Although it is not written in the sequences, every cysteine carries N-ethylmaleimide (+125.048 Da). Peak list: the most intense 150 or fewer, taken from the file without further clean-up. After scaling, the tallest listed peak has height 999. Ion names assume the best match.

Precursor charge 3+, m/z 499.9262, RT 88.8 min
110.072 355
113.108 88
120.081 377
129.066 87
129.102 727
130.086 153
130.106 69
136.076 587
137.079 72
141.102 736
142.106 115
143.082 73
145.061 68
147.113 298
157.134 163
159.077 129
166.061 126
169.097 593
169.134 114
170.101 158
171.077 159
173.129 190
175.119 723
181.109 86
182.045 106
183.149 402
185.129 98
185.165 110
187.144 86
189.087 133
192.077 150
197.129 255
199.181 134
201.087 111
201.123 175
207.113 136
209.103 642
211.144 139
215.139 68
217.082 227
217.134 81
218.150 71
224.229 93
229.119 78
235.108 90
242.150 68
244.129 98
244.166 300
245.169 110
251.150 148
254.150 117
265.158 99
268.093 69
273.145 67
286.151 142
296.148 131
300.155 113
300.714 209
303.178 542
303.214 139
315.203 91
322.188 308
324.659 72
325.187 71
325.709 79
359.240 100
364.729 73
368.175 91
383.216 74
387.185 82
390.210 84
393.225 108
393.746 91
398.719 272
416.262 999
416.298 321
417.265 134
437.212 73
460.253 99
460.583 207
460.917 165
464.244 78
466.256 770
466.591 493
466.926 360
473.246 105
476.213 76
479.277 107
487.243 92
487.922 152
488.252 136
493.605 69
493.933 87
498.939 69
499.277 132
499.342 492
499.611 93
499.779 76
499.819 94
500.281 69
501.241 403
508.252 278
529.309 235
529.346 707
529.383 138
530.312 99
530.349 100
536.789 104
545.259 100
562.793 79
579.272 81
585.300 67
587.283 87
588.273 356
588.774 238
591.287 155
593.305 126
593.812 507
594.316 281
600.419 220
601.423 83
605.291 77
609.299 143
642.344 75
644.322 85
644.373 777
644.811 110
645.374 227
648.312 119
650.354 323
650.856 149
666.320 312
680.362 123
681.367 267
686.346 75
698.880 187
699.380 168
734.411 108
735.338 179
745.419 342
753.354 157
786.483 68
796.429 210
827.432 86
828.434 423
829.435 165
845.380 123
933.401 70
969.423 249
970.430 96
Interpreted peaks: 175.12 (y1 +R); 303.18 (y2 +Q); 416.26 (y3 +L); 529.35 (y4 +L); 644.37 (y5 +D); 745.42 (y6 +T); 209.10 (b2 +AH); 322.19 (b3 +L); 393.23 (b4 +A); 508.25 (b5 +D); 609.30 (b6 +T); 666.32 (b7 +G); 753.35 (b8 +S); 969.42 (b10 +TD); 286.15 (y2-NH3); 591.29 (b6-H2O); 296.15 (b6-H2O^2); 648.31 (b7-H2O); 324.66 (b7-H2O^2); 735.34 (b8-H2O); 368.18 (b8-H2O^2); 476.21 (b10-H2O^2); 181.11 (a2); 300.16 (LAD internal); 437.21 (HLAD internal); 110.07 (immonium H); 417.27 (y3 M+1); 530.35 (y4 M+1); 645.37 (y5 M+1); 970.43 (b10 M+1)
Best match: AHLADTGSTDLLQR (prob. 99%)
Modified residues: none
Theoretical neutral mass: 1496.7583 Da
Mass error: -1.0 ppm
Bond coverage: 12 of 13
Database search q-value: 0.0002
Residues whose order the peaks leave open: A1-H2

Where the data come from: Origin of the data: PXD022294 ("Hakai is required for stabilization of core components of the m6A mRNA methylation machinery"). Species sampled: Drosophila melanogaster. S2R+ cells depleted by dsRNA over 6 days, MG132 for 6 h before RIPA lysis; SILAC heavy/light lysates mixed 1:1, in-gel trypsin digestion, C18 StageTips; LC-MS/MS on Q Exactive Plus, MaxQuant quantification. Experimental condition: strain: S2R+; material: cells; genotype: control knockdown (lacZ dsRNA). Cleaved with trypsin. Peptides were fragmented with HCD and the spectra were recorded on Q Exactive Plus.